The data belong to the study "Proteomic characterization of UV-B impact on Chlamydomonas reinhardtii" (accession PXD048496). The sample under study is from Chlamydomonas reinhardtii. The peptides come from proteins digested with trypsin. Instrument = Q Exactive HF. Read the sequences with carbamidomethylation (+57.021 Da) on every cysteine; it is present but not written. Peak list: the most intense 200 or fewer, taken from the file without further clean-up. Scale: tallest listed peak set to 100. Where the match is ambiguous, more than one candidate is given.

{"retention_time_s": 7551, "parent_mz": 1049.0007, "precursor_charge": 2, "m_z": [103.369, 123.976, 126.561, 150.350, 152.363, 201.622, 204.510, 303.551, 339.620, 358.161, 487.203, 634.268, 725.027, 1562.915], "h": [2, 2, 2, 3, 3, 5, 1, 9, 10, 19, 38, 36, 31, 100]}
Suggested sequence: (+27.99)-DTIEFLLEDFDIENEVK
Probability: 40%
Annotation:
- 358.16: b3
- 487.20: b4
- 634.27: b5